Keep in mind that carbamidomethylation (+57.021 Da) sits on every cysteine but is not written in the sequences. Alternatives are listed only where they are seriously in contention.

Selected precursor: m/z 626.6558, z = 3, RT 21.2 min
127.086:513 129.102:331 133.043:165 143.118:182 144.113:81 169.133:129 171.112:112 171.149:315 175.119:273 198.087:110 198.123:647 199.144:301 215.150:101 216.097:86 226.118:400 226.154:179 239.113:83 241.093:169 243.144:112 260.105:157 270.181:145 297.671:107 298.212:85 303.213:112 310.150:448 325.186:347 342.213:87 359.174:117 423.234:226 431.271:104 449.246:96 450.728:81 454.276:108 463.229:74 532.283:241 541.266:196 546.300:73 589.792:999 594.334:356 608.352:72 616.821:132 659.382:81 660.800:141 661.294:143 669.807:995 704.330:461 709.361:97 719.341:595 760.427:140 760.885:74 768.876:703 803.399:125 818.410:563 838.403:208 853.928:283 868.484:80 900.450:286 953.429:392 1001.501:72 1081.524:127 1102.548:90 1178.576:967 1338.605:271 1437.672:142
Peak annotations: 133.04 -> C(cam) immonium; 143.12 -> internal AV-CO; 144.11 -> a1; 171.11 -> internal AV; 171.15 -> internal VV-CO; 175.12 -> y1; 199.14 -> internal VV; 215.15 -> a2; 226.12 -> b2-NH3; 226.15 -> internal PK; 243.14 -> b2; 260.11 -> internal VC; 270.18 -> internal AVV; 297.67 -> y4(2+); 298.21 -> internal VVV; 325.19 -> b3-NH3; 342.21 -> b3; 359.17 -> internal VVC; 431.27 -> y3; 541.27 -> y8(2+); 589.79 -> y9(2+); 594.33 -> y4; 660.80 -> y10-H2O(2+); 661.29 -> y10-NH3(2+); 669.81 -> y10(2+); 709.36 -> y5; 719.34 -> y11(2+); 768.88 -> y12(2+); 818.41 -> y13(2+); 838.40 -> y6; 853.93 -> y14(2+); 953.43 -> y7; 1081.52 -> y8; 1178.58 -> y9; 1338.61 -> y10; 1437.67 -> y11
Peptide call: [Carbamyl]-KAVVVCPKDEDYKQR
How sure: near certain, 99%
Lower-ranked matches: none in contention
Mass error: -0.5 ppm; Bonds covered: 13 of 14; From protein: Heterogeneous nuclear ribonucleoprotein U (HNRNPU, Q00839); Neutral mass: 1876.946 Da; Order not fixed by the main ion series: K13-Q14

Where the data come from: Organism of origin: Homo sapiens. The sample: clinical group: histologically normal; time: fetal; material: testis; extract: basic reversed-phase peptide fractionation; method: basic reversed-phase fractionation, LTQ Orbitrap Elite; fraction: 29. Enzyme used for proteolysis: trypsin. MS/MS fragmentation: HCD.